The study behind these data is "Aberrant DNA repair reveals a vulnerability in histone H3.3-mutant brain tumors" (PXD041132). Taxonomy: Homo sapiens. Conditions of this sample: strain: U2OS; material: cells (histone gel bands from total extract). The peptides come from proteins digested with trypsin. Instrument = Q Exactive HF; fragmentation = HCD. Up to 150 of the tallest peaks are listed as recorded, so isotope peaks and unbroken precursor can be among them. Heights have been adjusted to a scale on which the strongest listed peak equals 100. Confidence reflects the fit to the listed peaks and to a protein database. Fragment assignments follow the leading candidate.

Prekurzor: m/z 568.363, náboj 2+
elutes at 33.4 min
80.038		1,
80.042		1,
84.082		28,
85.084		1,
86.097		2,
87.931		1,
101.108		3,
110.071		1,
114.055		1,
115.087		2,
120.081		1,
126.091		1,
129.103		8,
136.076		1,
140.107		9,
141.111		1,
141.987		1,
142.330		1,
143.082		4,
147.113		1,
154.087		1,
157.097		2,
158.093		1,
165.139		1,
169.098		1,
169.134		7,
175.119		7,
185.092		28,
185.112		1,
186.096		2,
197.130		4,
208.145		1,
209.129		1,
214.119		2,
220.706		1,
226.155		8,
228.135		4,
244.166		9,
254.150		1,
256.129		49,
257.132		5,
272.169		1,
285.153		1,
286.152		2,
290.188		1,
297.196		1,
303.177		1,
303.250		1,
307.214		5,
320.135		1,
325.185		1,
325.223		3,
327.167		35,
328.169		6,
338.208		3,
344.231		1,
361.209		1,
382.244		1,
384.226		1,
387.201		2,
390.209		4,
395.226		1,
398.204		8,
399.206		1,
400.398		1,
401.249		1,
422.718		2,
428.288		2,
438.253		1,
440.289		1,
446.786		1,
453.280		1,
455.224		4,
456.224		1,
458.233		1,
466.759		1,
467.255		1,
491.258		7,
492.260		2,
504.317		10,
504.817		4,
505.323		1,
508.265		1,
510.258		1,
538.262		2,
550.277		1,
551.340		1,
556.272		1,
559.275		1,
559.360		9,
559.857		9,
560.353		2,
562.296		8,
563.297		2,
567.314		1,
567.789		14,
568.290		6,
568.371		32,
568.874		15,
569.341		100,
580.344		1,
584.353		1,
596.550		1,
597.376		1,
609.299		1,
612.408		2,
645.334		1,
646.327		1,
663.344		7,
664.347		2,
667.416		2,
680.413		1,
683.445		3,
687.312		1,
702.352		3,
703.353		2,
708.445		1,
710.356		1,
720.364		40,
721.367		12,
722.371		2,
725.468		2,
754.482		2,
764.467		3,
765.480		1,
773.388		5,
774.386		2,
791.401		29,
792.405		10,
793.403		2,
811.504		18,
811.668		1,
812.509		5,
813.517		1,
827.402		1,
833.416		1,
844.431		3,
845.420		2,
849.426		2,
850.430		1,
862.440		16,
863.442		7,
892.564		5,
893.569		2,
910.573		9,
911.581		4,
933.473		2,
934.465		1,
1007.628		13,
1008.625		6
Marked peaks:
* 147.113 = y1 +K
* 244.166 = y2 +P
* 428.288 = y3 +K(prop)
* 612.408 = y4 +K(prop)
* 683.445 = y5 +A
* 754.482 = y6 +A
* 811.504 = y7 +G
* 910.573 = y8 +V
* 1007.628 = y9 +P
* 504.317 = y9(2+)
* 226.155 = b2 +KP
* 325.223 = b3 +V
* 382.244 = b4 +G
* 453.280 = b5 +A
* 708.445 = b7 +AK(prop)
* 892.564 = b8 +K(prop)
* 446.786 = b8(2+)
* 129.103 = y1-18
* 208.145 = b2-18
* 209.129 = b2-17
* 307.214 = b3-18
* 254.150 = b6-17(2+)
* 101.108 = a1
* 559.360 = precursor-18(2+)
* 228.135 = int(VGA)
* 325.185 = int(PVGA)
* 384.226 = int(GAAK(prop))
* 440.289 = int(AK(prop)K(prop))
* 580.344 = int(PVGAAK(prop))
* 84.082 = immonium K-17
* 85.084 = immonium K-17+i
* 504.817 = y9(2+)+i
* 505.323 = y9(2+)+2i
* 559.857 = precursor-18(2+)+i
* 560.353 = precursor-18(2+)+2i
* 812.509 = y7+i
* 813.517 = y7+2i
* 893.569 = b8+i
* 911.581 = y8+i
* 1008.625 = y9+i
What it could be:
1. KPVGAAK(prop)K(prop)PK [0.90]
PTMs: propionylation on K7 and propionylation on K8
Calculated mass: 1134.7125 Da
Share of listed intensity explained: 24%
Source protein: Histone H1.2 (H1-2, P16403)
Location: 130-139
Observed mass: 1134.711 Da